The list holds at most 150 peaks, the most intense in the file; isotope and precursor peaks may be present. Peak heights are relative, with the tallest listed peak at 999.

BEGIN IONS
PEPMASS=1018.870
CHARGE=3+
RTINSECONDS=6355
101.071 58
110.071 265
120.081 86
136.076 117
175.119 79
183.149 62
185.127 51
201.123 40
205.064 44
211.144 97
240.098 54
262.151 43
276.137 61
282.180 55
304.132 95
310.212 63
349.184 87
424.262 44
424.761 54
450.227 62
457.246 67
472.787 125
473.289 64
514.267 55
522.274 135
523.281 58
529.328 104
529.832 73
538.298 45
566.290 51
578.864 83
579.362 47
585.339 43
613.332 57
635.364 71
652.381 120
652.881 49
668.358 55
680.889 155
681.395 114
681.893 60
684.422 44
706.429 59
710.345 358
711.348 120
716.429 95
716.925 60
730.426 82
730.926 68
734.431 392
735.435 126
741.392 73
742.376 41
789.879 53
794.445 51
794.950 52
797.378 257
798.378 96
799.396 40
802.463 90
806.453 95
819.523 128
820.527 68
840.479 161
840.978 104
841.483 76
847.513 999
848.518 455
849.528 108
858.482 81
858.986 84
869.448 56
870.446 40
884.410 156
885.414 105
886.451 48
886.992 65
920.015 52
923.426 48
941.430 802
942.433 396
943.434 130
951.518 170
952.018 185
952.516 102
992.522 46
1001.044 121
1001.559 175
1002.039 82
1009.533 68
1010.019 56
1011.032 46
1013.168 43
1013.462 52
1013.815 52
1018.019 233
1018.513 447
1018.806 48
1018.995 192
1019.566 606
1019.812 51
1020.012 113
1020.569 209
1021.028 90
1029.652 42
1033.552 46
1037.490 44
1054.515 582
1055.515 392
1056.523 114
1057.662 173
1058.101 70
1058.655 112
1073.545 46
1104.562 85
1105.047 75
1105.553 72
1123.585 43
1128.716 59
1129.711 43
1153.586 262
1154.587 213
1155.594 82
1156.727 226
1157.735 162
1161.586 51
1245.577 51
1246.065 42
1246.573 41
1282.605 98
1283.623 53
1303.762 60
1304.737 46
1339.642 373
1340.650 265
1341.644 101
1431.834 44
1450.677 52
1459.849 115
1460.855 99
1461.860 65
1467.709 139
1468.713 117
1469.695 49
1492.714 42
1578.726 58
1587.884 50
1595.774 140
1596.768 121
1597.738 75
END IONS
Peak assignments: 175.119: y1 +R; 262.151: y2 +S; 349.184: y3 +S; 450.227: y4 +T; 710.345: y6 +PY; 797.378: y7 +S; 884.410: y8 +S; 941.430: y9 +G; 1054.515: y10 +L; 1153.586: y11 +V; 1282.605: y12 +E; 1339.642: y13 +G; 1467.709: y14 +Q; 1595.774: y15 +Q; 1104.562: y21++; 522.274: b4; 635.364: b5 +L; 734.431: b6 +V; 847.513: b7 +L; 424.262: b7++; 472.787: b8++ +P; 1057.662: b9 +L; 529.328: b9++; 1156.727: b10 +V; 578.864: b10++; 1303.762: b11 +M(ox); 652.381: b11++; 680.889: b12++ +G; 1459.849: b13 +V; 730.426: b13++; 1587.884: b14 +Q; 794.445: b14++; 858.482: b15++ +Q; 886.992: b16++ +G; 951.518: b17++ +E; 1001.044: b18++ +V; 923.426: y9-H2O; 1037.490: y10-NH3; 1450.677: y14-NH3; 1578.726: y15-NH3; 789.879: y15-NH3++; 716.429: b6-H2O; 992.522: b18-NH3++; 819.523: a7; 1029.652: a9; 183.149: internal LP-CO; 205.064: internal M(ox)G; 211.144: internal LP; 304.132: internal VM(ox)G; 310.212: internal VLP; 457.246: internal PLVM(ox); 514.267: internal PLVM(ox)G; 101.071: Q immonium; 110.071: H immonium; 136.076: Y immonium; 473.289: b8++ M+1; 523.281: b4 M+1; 529.832: b9++ M+1; 579.362: b10++ M+1; 652.881: b11++ M+1; 681.395: b12++ M+1; 681.893: b12++ M+2; 711.348: y6 M+1; 730.926: b13++ M+1; 735.435: b6 M+1; 794.950: b14++ M+1; 798.378: y7 M+1; 820.527: a7 M+1; 848.518: b7 M+1; 849.528: b7 M+2; 858.986: b15++ M+1; 885.414: y8 M+1; 942.433: y9 M+1; 943.434: y9 M+2; 952.018: b17++ M+1; 952.516: b17++ M+2; 1055.515: y10 M+1; 1056.523: y10 M+2; 1154.587: y11 M+1; 1155.594: y11 M+2; 1157.735: b10 M+1; 1340.650: y13 M+1; 1341.644: y13 M+2; 1460.855: b13 M+1; 1461.860: b13 M+2; 1468.713: y14 M+1; 1596.768: y15 M+1
Top candidate: RLHDLVLPLVM(ox)GVQQGEVLGSSPYTSSR
Assignment confidence: 99%
Modifications: oxidation on M11; Formula: C133H220N38O42S; Theoretical neutral mass: 3053.5968 Da; Matched intensity: 71%; Precursor neutral mass: 3053.588 Da

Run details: Source species: Homo sapiens. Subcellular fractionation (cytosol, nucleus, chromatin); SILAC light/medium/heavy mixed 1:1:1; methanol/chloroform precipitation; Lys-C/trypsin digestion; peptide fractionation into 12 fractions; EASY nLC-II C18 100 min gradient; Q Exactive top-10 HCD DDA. Experimental condition: material: cultured cells; method: SILAC triplex (light, medium, heavy), Q Exactive HCD DDA; mixed cell types: embryonic stem cells, embryonic stem cell-derived MSC, bone marrow-derived MSC; extract: nuclear protein fraction; fraction: 7. The protease here was trypsin. Acquired with HCD fragmentation.